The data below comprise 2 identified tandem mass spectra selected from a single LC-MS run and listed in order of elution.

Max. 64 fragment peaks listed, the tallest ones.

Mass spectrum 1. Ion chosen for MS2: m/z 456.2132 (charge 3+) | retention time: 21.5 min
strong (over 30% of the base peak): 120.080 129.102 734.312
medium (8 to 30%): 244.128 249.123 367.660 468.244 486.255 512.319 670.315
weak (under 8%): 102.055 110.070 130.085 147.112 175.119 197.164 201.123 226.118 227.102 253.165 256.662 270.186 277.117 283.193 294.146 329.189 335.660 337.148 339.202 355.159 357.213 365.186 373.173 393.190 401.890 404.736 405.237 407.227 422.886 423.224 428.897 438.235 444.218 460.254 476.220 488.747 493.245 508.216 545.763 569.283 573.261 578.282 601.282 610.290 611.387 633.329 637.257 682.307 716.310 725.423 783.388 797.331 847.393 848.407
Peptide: FEDKLPEDM[+15.9949]AR, 99%
Explained intensity: 62%; Protein match: Serine/threonine-protein kinase MRCK beta (CDC42BPB, Q9Y5S2); Precursor neutral mass: 1365.618 Da
Ion assignments:
Imm-F	120.080
y6	734.312
y6-CH4SO	670.315
a2	249.123
y6++	367.660
DK internal	244.128
EDKL internal	486.255
y7	847.393
DKL internal	357.213
y1	175.119
Imm-E	102.055
y4-CH4SO	444.218
y5	637.257
y4	508.216
b5	633.329
y10-H2O++	601.282
EDK-H2O internal	355.159
y6-CH4SO++	335.660
EDK internal	373.173
y3	393.190
b2	277.117
y5-CH4SO	573.261
y10-CH4SO++	578.282
y10++	610.290
y6-H2O	716.310
PE internal	227.102
y9++	545.763

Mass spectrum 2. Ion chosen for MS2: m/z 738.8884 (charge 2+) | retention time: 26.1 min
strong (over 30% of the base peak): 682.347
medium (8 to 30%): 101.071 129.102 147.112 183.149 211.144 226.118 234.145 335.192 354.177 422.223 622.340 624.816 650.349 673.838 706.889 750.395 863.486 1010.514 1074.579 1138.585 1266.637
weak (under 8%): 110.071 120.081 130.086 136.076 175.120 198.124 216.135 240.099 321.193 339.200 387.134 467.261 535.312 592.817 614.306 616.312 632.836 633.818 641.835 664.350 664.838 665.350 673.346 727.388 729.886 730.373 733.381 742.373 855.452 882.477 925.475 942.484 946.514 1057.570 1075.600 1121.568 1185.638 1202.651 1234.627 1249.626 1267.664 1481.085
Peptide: LPQQM[+15.9949]LQSLSTSK, 99%
Explained intensity: 85%; Protein match: Cullin-7 (CUL7, Q14999); Precursor neutral mass: 1475.762 Da
Ion assignments:
y12++	682.347
y12-CH4SO++	650.349
prec-CH4SO++	706.889
y2	234.145
PQ internal	226.118
y4	422.223
y6	622.340
y12-NH3++	673.838
a2	183.149
y10	1138.585
y8	863.486
y3	335.192
b2	211.144
y11	1266.637
y10-CH4SO	1074.579
PQQ internal	354.177
y11-H2O++	624.816
y9	1010.514
y7	750.395
Imm-Q	101.071
y1	147.112
y1-H2O	129.102
y9-CH4SO	946.514
b3	339.200
y12-H2O++	673.346
y11++	633.818
prec-NH3++	730.373
b5	614.306
y5	535.312
y1-NH3	130.086
b4	467.261
b3-H2O	321.193
b8	942.484
b6	727.388
y10-NH3	1121.568
y11-NH3	1249.626
y7-NH3	733.381
b7	855.452
y2-H2O	216.135
prec-H2O++	729.886
PQ-CO internal	198.124

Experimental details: Sampled organism(s): Homo sapiens. The digestion used trypsin. Fragmentation technique: HCD.